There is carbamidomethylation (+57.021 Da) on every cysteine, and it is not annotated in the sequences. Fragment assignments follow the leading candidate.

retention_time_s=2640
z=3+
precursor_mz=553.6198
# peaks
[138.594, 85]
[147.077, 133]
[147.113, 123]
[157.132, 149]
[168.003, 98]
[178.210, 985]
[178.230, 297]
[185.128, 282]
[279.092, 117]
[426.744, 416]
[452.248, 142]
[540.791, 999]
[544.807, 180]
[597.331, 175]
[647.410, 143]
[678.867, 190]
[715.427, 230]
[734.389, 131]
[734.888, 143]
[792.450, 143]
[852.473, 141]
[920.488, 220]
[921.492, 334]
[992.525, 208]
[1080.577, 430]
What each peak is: 715.43 (y5); 852.47 (y6 +H); 426.74 (y6 2+); 1080.58 (y8 +PM); 540.79 (y8 2+); 597.33 (y9 2+ +I); 678.87 (y10 2+ +Y); 734.39 (y11-NH3 2+); 147.08 (a2); 734.89 (y11-NH3 2+ iso1)
Ranked matches: {"SSQYIPMHGK[GG]QIR": 0.90}
Modifications: a diglycine remnant of ubiquitin on K10
Elemental formula: C71H115N23O21S
Calculated monoisotopic mass: 1657.8359 Da
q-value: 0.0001
Organism: Homo sapiens
Precursor neutral mass: 1657.838 Da
Order not fixed by the main ion series: S1-Q3, P6-M7, G9-R13

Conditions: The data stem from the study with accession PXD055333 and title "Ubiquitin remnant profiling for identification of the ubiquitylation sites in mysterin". The sample was prepared from Homo sapiens. Recorded for this sample: strain: HEK293T; material: cells; genotype: mysterin RING finger and ATPase mutant (H4014N/K2426A/K2775A) overexpression; extract: K-ε-GG ubiquitin remnant peptide enrichment. Digested with trypsin. For these measurements the instrument was Orbitrap Fusion Lumos and fragmentation was done by HCD.